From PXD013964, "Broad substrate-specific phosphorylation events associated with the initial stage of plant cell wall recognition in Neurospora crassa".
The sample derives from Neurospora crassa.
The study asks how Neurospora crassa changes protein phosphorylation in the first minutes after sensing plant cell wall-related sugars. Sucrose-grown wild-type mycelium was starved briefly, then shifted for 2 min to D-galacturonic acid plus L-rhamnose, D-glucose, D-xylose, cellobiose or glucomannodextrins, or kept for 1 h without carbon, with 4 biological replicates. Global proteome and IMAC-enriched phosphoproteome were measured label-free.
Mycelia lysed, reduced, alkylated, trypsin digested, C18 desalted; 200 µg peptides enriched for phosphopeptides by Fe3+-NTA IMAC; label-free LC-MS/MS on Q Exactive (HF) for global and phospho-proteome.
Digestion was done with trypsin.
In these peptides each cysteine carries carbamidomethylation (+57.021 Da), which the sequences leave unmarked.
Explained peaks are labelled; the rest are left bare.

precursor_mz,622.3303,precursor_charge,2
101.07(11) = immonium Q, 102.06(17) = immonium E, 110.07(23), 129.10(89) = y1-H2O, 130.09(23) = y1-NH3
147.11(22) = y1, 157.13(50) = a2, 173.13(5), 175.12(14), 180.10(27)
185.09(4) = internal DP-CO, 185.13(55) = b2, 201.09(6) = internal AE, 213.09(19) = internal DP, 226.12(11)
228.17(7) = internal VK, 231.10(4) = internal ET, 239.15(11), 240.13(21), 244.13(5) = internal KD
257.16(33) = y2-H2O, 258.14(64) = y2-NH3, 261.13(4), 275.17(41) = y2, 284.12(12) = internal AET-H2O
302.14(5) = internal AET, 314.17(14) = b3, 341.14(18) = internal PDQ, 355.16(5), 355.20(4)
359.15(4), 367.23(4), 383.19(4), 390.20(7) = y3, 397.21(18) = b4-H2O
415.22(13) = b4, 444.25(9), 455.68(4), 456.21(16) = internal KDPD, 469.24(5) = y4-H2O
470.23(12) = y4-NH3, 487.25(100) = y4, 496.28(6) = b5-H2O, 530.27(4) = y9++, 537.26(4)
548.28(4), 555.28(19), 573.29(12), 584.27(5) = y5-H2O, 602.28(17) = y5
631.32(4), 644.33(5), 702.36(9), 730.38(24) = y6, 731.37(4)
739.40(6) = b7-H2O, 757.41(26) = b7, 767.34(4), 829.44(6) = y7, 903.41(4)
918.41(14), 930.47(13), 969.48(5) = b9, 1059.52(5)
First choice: LAETVKDPDQK (prob. 0.99)
Calculated mass: 1242.6456 Da; Precursor mass error: +0.4 ppm; Intensity explained: 75%; Cleavages seen: 9 of 10; Source protein: UTP--glucose-1-phosphate uridylyltransferase (NCU02797, Q7SEL5); Residues: 55-65; Protein's organism: Neurospora crassa; Residues the ladder does not order: L1-A2